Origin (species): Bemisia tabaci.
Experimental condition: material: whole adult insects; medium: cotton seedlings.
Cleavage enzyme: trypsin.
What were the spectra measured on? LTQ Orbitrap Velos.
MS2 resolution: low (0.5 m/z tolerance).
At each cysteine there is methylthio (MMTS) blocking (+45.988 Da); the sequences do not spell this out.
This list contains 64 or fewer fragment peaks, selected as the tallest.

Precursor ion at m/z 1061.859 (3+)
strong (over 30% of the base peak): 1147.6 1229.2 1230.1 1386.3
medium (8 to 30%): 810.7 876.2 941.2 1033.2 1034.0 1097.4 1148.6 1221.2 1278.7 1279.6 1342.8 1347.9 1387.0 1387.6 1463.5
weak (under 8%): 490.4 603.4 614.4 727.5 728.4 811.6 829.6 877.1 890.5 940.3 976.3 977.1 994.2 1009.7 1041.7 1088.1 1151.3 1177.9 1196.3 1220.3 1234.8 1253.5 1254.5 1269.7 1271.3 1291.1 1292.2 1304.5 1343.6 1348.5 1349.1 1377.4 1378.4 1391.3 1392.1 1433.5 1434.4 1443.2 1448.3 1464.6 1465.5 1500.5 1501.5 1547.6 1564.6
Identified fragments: 490.4 -> y4+ | 603.4 -> y5+ +I | 829.6 -> y7+ +IL | 1253.5 -> y11+ | 1463.5 -> y13+ +PL | 810.7 -> y14++ +R | 876.2 -> y15++ +M | 976.3 -> y17++ +AE | 1033.2 -> y18++ +N | 1097.4 -> y19++ +Q | 1147.6 -> y20++ +T | 1229.2 -> y21++ +Y | 1278.7 -> y22++ +V | 1342.8 -> y23++ +Q | 1386.3 -> y24++ +S | 727.5 -> b7+ | 890.5 -> b8+ +Y | 1304.5 -> b12+ | 1234.8 -> b22++ | 1291.1 -> b23++ +L | 1347.9 -> b24++ +I | 1391.3 -> b25++ +S | 728.4 -> b7+ isotope | 1254.5 -> y11+ isotope | 1464.6 -> y13+ isotope
Call: IADISQVYTQNAEMRPLGCSMILISIDR [secure]
Modifications: only the fixed ones; Molecular formula: C135H227N37O43S4; Source protein: Proteasome subunit alpha type (BEMITA_LOCUS9081, A0A9P0AEY3); Taxon: Bemisia tabaci; Stretches of unproven order: I1-I4, P16-L17, G18-M21, I26-R28